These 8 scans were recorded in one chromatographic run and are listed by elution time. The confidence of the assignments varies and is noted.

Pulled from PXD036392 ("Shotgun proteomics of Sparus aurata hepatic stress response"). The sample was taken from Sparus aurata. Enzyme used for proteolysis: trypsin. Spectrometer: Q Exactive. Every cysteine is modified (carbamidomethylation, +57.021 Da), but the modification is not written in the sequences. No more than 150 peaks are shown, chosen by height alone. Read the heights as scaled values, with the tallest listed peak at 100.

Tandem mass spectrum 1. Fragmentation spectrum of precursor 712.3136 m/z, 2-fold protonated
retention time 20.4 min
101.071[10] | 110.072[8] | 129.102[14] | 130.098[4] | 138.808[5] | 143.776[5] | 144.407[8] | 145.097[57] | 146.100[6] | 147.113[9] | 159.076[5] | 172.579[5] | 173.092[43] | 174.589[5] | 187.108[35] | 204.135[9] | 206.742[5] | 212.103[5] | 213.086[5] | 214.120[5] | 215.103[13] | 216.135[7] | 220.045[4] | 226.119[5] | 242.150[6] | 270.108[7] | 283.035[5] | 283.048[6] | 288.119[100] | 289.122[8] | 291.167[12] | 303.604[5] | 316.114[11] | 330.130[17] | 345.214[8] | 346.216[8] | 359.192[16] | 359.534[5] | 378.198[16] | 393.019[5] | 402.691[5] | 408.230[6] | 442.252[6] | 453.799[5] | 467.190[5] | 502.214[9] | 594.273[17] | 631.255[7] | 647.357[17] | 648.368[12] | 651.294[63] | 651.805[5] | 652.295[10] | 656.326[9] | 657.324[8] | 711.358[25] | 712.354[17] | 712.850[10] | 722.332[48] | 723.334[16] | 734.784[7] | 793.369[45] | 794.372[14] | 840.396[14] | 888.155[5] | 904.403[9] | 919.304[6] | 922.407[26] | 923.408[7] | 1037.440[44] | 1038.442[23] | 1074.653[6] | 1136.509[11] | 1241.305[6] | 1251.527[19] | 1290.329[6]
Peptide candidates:
- TADVDEAAGSESSGK (confidence 99%)
Ions assigned: y1-H2O 129.102, a2 145.097, a2 M+1 146.100, y1 147.113, b2 173.092, y2-NH3 187.108, y2 204.135, internal DV 215.103, b3-H2O 270.108, b3 288.119, b3 M+1 289.122, y3 291.167, internal DEA 316.114, internal DVD 330.130, y4 378.198, b5 502.214, y6 594.273, b6 631.255, y7 651.294, y7 M+1 652.295, y8 722.332, y8 M+1 723.334, y9 793.369, y9 M+1 794.372, y10-H2O 904.403, y10 922.407, y10 M+1 923.408, y11 1037.440, y11 M+1 1038.442, y12 1136.509, y13 1251.527

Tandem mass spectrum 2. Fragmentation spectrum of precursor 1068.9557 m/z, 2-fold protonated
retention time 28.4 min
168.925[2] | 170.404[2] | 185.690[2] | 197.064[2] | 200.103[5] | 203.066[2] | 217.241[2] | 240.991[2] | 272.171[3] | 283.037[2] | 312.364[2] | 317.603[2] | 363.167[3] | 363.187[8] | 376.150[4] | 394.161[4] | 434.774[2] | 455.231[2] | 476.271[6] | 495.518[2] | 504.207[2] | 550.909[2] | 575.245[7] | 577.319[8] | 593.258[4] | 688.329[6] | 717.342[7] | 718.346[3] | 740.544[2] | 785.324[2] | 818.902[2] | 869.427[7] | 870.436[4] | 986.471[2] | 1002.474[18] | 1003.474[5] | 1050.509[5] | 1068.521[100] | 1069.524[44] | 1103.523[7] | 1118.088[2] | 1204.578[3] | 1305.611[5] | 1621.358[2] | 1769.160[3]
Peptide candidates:
- EAADSDGDATTTPSTPSAEDAK (confidence 60%)
Ions assigned: y7 717.342, y7 M+1 718.346, y10 1002.474, y10 M+1 1003.474, y11 1103.523, y12 1204.578, y13 1305.611

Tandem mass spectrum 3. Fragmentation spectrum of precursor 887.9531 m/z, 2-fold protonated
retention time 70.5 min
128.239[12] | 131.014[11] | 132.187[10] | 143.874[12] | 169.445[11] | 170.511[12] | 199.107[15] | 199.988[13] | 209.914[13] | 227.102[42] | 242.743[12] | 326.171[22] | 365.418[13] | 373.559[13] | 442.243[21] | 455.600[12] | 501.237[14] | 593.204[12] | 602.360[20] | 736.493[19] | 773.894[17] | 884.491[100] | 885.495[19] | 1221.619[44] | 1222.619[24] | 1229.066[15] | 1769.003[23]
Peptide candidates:
- VEPEVSSYPGQTVNLR (confidence 90%)
Ions assigned: b3 326.171, y5 602.360, y14^2 773.894, y8 884.491, y8 M+1 885.495, y11 1221.619, y11 M+1 1222.619

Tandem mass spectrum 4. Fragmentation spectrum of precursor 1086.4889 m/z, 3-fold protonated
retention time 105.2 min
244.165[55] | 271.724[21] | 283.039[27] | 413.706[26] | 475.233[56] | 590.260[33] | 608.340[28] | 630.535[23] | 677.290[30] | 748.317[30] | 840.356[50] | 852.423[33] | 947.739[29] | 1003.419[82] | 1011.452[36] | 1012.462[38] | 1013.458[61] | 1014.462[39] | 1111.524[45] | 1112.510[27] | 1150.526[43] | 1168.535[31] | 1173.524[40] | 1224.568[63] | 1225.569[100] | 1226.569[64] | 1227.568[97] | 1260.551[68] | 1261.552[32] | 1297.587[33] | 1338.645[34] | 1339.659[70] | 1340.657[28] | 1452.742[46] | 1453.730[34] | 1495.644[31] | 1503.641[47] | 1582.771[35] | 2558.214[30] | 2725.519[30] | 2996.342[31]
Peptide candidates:
- EGAQTTIHCAVEESLQNESGLYYSDCAPK (confidence 90%)
Ions assigned: y2 244.165, y4 475.233, y5 590.260, y6 677.290, y7 840.356, y8 1003.419, b11-H2O 1150.526, b11 1168.535, y10 1173.524, y11 1260.551, y11 M+1 1261.552, b12 1297.587, b14-H2O 1495.644, y13 1503.641

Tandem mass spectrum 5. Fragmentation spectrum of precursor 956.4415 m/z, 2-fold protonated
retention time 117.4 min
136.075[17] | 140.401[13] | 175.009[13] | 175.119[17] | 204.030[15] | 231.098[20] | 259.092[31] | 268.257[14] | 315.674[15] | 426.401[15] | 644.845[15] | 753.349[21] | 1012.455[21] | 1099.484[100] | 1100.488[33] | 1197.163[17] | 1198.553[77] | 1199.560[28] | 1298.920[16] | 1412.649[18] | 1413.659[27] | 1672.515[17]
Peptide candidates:
- EEIQDVVSCVTAEYNR (confidence 90%)
Ions assigned: imm Y 136.075, y1 175.119, a2 231.098, b2 259.092, y6 753.349, y8 1012.455, y9 1099.484, y9 M+1 1100.488, y10 1198.553, y10 M+1 1199.560, y12 1412.649, y12 M+1 1413.659

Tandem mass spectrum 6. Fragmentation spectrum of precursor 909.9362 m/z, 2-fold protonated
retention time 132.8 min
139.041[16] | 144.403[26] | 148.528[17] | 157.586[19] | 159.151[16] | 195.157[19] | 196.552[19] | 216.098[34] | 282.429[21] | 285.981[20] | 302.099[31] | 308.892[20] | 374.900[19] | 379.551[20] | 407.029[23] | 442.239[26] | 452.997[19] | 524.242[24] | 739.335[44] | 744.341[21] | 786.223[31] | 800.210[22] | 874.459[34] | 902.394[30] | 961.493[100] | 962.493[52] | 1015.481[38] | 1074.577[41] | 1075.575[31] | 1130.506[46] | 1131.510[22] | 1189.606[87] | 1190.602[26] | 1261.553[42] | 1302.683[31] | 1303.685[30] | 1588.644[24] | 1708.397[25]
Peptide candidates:
- DGENTLDISADLTELGR (confidence 90%)
Ions assigned: b3 302.099, y8 874.459, y9 961.493, y9 M+1 962.493, y10 1074.577, y10 M+1 1075.575, y11 1189.606, y11 M+1 1190.602, y12 1302.683, y12 M+1 1303.685

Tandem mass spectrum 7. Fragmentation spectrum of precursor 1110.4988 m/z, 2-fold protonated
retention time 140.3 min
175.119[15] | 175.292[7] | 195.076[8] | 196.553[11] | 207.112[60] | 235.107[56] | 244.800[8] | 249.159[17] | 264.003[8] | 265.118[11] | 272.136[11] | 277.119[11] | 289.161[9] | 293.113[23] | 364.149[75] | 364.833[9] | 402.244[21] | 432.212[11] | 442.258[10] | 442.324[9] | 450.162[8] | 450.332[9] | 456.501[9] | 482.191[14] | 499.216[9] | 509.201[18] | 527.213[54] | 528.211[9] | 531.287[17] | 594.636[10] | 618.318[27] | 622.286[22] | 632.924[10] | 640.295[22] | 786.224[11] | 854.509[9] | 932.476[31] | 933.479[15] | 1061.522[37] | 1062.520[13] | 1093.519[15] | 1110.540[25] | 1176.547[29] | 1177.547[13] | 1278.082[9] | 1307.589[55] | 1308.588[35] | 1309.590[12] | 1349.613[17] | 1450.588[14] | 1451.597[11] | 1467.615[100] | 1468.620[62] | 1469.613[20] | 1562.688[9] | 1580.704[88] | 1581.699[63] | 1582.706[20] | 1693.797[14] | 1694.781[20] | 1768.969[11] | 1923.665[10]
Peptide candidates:
- SFEYILCMDESNLSELNR (confidence 99%)
Ions assigned: y1 175.119, a2 207.112, b2 235.107, internal EY-CO 265.118, y2-NH3 272.136, internal FE 277.119, y2 289.161, internal EY 293.113, b3 364.149, y3 402.244, a4 499.216, b4-H2O 509.201, b4 527.213, b4 M+1 528.211, y4 531.287, y5 618.318, b5-H2O 622.286, b5 640.295, y8 932.476, y8 M+1 933.479, y9 1061.522, y9 M+1 1062.520, y10 1176.547, y10 M+1 1177.547, y11 1307.589, y11 M+1 1308.588, y11 M+2 1309.590, y12-NH3 1450.588, y12-NH3 M+1 1451.597, y12 1467.615, y12 M+1 1468.620, y12 M+2 1469.613, y13-H2O 1562.688, y13 1580.704, y13 M+1 1581.699, y13 M+2 1582.706, y14 1693.797

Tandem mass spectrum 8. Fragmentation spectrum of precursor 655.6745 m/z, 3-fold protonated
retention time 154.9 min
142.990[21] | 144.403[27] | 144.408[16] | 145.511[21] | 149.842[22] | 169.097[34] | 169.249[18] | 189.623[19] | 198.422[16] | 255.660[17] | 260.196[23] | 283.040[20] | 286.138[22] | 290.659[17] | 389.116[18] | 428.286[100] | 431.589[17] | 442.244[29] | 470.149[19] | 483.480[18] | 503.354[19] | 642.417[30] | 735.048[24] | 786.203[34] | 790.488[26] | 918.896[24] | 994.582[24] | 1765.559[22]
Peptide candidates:
- DGLTEMLGDLMFTIPAIK (confidence 60%)
Ions assigned: y2 260.196, b3 286.138, y4 428.286, y6 642.417